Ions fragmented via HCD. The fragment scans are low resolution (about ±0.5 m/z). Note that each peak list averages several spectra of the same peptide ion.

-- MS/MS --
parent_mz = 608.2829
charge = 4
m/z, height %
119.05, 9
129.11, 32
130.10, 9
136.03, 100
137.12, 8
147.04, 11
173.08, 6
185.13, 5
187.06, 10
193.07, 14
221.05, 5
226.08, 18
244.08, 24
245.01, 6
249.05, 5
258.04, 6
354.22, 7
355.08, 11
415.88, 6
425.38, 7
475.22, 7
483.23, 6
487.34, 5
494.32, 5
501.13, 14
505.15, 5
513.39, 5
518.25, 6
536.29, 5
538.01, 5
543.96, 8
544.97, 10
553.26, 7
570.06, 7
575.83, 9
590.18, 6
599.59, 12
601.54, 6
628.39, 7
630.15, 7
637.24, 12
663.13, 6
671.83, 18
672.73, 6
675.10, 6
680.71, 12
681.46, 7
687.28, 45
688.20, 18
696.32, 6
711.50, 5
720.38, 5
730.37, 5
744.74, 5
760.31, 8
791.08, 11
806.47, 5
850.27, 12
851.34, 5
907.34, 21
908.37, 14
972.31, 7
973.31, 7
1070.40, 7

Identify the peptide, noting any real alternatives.
KPKPYDEETQGSYGYGEEQPK, probability 99%

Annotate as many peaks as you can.
  147.04 y1
  244.08 y2
  187.06 y3++
  501.13 y4
  630.15 y5
  687.28 y6
  850.27 y7
  907.34 y8
  354.22 b3
  494.32 b8++
  544.97 b9++
  637.24 b11++
  680.71 b12++
  791.08 b14++
  129.11 y1-H2O
  355.08 y3-NH3
  483.23 y4-H2O
  226.08 b2 or y2-H2O
  671.83 y12++ or b12-H2O++
  136.03 Y immonium
  688.20 y6 isotope
  908.37 y8 isotope

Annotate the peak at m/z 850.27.
The peak at m/z 850.27 is assigned to y7, which represents the last 7 residues (YGEEQPK), charge 1+.

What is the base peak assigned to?
That peak, m/z 136.03, is Y immonium: the immonium ion of tyrosine.

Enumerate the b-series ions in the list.
b3, b8, b9, b11, b12 and b14.

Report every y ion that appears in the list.
y1, y2, y3, y4, y5, y6, y7 and y8.